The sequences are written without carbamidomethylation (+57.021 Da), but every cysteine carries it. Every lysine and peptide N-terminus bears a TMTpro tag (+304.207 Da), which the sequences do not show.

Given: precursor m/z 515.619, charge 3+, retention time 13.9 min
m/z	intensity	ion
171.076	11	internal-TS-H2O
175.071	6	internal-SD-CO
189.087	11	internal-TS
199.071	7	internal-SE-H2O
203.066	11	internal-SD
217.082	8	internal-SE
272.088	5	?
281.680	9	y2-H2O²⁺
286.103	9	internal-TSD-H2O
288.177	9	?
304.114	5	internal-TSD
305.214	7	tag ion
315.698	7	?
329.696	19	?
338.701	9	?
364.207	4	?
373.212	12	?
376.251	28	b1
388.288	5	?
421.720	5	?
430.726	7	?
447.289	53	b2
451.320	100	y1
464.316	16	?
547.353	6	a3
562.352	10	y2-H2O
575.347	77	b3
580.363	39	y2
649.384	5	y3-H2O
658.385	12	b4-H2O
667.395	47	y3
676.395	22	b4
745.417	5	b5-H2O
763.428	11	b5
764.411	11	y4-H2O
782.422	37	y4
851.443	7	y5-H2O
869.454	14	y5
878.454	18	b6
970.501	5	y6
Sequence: AAQTSDSEK
Estimated confidence: near certain
Modified residues: only the fixed ones
Formula: C52[13C]14H111N13[15N]4O24
Calculated monoisotopic mass: 1543.8339 Da
Intensity explained: 86%
Bond coverage: 8 of 8
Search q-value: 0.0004
Species: Mus musculus

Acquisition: Derived from Mus musculus. Conditions of this sample: extract: streptavidin-enriched biotinylated proteins; fraction: fraction 1. Protein digestion was performed with trypsin. How were the ions fragmented? By HCD.